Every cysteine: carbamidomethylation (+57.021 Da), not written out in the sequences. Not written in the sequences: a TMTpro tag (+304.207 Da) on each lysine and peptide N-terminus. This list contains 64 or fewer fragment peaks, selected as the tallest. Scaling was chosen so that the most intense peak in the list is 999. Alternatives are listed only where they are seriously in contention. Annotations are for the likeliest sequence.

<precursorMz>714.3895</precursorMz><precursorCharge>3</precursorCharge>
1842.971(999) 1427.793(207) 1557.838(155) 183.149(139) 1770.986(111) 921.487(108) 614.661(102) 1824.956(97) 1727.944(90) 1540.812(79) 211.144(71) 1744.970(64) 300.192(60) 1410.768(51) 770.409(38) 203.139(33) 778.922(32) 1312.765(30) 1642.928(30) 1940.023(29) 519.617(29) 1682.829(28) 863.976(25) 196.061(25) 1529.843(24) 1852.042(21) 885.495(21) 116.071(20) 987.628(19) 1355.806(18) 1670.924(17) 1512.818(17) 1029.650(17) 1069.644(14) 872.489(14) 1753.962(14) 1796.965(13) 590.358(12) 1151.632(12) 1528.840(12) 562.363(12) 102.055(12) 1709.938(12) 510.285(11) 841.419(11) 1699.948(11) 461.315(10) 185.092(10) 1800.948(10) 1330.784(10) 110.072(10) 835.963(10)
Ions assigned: y2 (203.139) | y3 (300.192) | b1 (461.315) | b2 (590.358) | b6 (1029.650) | b9 (1312.765) | b10 (1427.793) | b11^2 (778.922) | b13^2 (863.976) | b14^2 (921.487) | b7-NH3 (1069.644) | b10-NH3 (1410.768) | b11-NH3^2 (770.409) | b14-NH3 (1824.956) | a2 (562.363) | imm(E) (102.055)
Top hit: RELLGRGPEDEIGDPLA
Conf.: 0.99
Formula: C86[13C]7H154N24[15N]2O31; Precursor mass error: +0.8 ppm; Explained intensity: 25%; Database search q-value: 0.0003; Protein: Prolow-density lipoprotein receptor-related protein 1 (LRP1, Q07954); Location: 4528-4544; Residues whose order the peaks leave open: L3-R6, G7-E9, I12-G13, L16-A17

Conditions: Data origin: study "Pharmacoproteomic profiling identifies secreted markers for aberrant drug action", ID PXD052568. Organism of origin: Homo sapiens. Secretome or cell samples prepared by SP3 with trypsin/LysC digestion, TMT or TMTpro labelling, and high-pH reversed-phase fractionation. Nano-LC C18 (50 cm) separation, data-dependent HCD on Q Exactive or Orbitrap Fusion Lumos. Experimental condition: strain: HepaRG. Protein cleavage by trypsin.